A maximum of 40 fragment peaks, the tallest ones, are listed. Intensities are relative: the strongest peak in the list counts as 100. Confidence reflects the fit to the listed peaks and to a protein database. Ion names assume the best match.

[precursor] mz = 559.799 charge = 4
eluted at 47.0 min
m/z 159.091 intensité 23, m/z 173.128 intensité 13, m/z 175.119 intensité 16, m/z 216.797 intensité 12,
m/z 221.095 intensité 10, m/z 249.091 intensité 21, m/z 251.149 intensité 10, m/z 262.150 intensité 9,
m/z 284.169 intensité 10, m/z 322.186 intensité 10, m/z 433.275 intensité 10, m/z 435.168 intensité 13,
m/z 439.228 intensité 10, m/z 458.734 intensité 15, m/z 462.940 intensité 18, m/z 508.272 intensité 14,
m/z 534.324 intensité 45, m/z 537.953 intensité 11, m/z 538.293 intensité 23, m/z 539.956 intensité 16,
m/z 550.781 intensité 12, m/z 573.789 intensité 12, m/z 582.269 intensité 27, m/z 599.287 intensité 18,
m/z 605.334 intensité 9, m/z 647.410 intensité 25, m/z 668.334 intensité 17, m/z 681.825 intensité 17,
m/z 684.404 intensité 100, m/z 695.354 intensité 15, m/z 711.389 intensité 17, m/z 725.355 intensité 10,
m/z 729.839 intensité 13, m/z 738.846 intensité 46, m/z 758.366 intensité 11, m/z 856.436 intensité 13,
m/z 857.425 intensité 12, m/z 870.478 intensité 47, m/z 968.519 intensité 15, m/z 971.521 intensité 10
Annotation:
433.275,y4+
534.324,y5+
647.410,y6+
458.734,b8++
508.272,b9++
573.789,b10++
681.825,b12++
738.846,b13++
729.839,b13-H2O++
Best candidate: HSVEVQVHVMSENILTGTKK - very likely
Elemental formula: C96H162N28O31S
Calculated monoisotopic mass: 2235.1682 Da
Intensity explained: 26%
Cleavages seen: 8 of 19
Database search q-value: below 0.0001
From protein: Cytosolic acyl coenzyme A thioester hydrolase (Acot7, Q91V12)
Precursor neutral mass: 2235.167 Da
Residues whose order the peaks leave open: H1-H8, S11-E12, G17-K20

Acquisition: Species of origin: Mus musculus. Sample details: strain: NRAS-mutated mouse melanoma cells; material: cultured melanoma cells; medium: HAM F-12 with 10% fetal bovine serum; extract: anti-ARAF immunoprecipitation, on-bead tryptic digest. Proteolysis was carried out with trypsin. MS instrument: Q Exactive HF-X | fragmentation: HCD.